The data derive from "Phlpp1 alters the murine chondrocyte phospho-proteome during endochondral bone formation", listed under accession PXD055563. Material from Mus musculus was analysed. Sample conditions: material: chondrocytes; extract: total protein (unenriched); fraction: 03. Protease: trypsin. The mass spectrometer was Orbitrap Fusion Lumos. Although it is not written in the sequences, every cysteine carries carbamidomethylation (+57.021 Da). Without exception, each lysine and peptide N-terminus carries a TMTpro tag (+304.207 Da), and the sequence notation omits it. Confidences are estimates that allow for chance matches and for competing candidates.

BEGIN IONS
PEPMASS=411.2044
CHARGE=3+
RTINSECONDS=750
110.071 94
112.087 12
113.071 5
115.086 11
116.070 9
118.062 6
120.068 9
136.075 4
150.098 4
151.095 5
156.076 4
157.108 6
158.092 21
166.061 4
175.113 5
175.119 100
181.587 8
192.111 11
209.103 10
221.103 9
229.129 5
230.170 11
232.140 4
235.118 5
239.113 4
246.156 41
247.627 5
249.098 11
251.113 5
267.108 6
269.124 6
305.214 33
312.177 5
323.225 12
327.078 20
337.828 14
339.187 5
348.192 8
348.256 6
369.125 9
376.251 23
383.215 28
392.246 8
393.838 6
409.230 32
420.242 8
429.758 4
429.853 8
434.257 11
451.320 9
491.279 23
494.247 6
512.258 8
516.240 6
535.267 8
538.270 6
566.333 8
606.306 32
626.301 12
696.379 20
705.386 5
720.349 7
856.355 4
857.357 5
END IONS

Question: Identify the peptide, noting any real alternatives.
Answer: ADDNEHAR - 0.99

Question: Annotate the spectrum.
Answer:
| m/z | ion |
|---|---|
| 110.071 | immonium H |
| 112.087 | immonium R-NH3 |
| 157.108 | y1-H2O |
| 158.092 | y1-NH3 |
| 175.119 | y1 |
| 192.111 | y3²⁺ |
| 209.103 | int(HA) |
| 229.129 | y2-NH3 |
| 239.113 | int(EH-CO) |
| 246.156 | y2 |
| 247.627 | y4-H2O²⁺ |
| 249.098 | int(EH-H2O) |
| 267.108 | int(EH) |
| 305.214 | cleaved tag |
| 348.256 | a1 |
| 376.251 | b1 |
| 383.215 | y3 |
| 491.279 | b2 |
| 494.247 | y4-H2O |
| 512.258 | y4 |
| 606.306 | b3 |
| 626.301 | y5 |
| 720.349 | b4 |
| 856.355 | y7 |